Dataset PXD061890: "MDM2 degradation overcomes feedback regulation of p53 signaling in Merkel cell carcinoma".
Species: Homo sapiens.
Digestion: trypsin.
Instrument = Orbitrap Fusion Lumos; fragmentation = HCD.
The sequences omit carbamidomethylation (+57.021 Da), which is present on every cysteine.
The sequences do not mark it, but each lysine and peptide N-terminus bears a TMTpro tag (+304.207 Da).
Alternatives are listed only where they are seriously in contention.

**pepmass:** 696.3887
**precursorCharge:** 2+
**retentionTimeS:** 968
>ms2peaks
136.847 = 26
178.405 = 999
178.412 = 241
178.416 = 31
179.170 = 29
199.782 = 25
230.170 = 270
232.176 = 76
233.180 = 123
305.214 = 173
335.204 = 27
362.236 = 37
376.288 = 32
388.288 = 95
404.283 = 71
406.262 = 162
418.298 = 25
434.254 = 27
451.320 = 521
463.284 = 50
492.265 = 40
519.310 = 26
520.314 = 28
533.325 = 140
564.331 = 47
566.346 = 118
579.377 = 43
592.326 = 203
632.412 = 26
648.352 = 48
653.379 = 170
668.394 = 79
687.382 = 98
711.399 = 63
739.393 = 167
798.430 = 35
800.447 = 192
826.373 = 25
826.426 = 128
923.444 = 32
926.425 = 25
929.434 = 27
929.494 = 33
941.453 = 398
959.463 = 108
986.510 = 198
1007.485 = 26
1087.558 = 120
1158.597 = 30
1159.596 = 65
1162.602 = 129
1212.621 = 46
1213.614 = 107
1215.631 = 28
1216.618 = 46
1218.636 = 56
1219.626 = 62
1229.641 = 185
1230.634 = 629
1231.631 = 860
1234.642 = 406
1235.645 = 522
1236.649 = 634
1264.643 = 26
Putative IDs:
* TGEFSDK (0.99)
Formula: C49[13C]14H100N10[15N]4O20
Calculated monoisotopic mass: 1390.7589 Da
Precursor error: +2.8 ppm
Backbone bonds with an ion: 6 of 6
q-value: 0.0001
Taxon: Homo sapiens
Precursor neutral mass: 1390.763 Da
Order taken from the database: none
Labelled peaks:
| m/z | ion |
|---|---|
| 305.214 | cleaved tag |
| 406.262 | b1 |
| 451.320 | y1 |
| 463.284 | b2 |
| 564.331 | a3 |
| 566.346 | y2 |
| 592.326 | b3 |
| 653.379 | y3 |
| 687.382 | p-H2O++ |
| 711.399 | a4 |
| 739.393 | b4 |
| 798.430 | a5 |
| 800.447 | y4 |
| 826.426 | b5 |
| 923.444 | b6-H2O |
| 929.494 | y5 |
| 941.453 | b6 |
| 986.510 | y6 |